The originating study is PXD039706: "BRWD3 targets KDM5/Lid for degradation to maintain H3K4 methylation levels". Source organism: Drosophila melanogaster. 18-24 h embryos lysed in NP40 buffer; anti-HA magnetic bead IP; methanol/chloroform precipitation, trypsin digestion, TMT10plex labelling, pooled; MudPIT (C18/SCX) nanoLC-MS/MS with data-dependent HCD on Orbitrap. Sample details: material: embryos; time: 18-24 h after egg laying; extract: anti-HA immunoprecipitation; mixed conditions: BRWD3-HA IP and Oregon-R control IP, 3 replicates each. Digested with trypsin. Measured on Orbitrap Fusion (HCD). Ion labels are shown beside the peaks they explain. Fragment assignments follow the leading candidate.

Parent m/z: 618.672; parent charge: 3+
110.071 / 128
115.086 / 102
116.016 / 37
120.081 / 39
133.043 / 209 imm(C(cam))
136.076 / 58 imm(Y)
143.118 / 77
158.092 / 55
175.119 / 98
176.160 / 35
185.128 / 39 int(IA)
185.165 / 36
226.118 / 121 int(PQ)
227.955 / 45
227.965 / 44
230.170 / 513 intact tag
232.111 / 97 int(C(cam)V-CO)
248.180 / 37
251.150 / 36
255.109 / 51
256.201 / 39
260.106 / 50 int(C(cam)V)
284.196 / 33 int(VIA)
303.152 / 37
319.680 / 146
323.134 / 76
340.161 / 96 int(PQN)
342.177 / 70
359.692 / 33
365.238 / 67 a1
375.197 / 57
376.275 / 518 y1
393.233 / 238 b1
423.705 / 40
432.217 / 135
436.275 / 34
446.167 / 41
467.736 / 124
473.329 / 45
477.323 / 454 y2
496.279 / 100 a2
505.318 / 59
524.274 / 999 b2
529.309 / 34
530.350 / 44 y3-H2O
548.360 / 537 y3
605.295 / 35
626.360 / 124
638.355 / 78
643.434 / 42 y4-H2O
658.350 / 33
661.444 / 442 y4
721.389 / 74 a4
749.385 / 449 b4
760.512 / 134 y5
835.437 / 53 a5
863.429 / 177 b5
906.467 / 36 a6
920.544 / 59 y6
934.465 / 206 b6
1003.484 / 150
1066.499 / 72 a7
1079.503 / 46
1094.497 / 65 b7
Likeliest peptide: (tmt)-YMPQNAC(cam)VIATK(tmt)
Est. probability: 99%
Chemical formula: C76[13C]8H138N18[15N]2O22S2
Bond coverage: 10 of 11
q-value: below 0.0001
From protein: Chromatin assembly factor 1 p55 subunit (Caf1-55, Q24572)
Taxon: Drosophila melanogaster
Measured neutral mass: 1852.994 Da